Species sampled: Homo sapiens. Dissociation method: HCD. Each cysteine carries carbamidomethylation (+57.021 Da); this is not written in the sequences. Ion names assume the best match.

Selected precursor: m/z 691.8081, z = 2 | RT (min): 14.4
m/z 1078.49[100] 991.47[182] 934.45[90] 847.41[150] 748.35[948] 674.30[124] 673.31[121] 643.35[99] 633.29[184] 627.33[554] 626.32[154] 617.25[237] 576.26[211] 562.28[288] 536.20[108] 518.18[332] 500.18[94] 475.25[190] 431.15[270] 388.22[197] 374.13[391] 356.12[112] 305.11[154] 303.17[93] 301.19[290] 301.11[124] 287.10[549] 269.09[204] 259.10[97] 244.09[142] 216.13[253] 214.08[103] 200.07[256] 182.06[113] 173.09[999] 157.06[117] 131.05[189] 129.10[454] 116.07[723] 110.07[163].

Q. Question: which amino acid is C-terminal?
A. P, that is, proline.

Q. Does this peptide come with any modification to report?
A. Yes, the peptide has carbamylation on the N-terminus.

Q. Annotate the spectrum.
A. 116.07: y1; 173.09: y2; 301.19: y3; 388.22: y4; 475.25: y5; 562.28: y6; 748.35: y8; 847.41: y9; 934.45: y10; 991.47: y11; 1078.49: y12; 131.05: b1; 305.11: b3; 536.20: b6; 673.31: y7-H2O; 674.30: y7-NH3; 200.07: b2-H2O; 287.10: b3-H2O; 374.13: b4-H2O; 431.15: b5-H2O; 518.18: b6-H2O; 617.25: b7-H2O; 216.13: int. SK; 303.17: int. SSK

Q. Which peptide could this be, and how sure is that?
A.
1. (+43.01)-SSSSGSVGESSSKGP - 99%

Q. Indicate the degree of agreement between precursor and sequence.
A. The mass error is +4.3 ppm, as the calculated m/z is 691.8051.

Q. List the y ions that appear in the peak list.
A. y1, y2, y3, y4, y5, y6, y8, y9, y10, y11 and y12.

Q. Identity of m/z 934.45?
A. m/z 934.45: y10, the last 10 residues (SVGESSSKGP), charge 1+.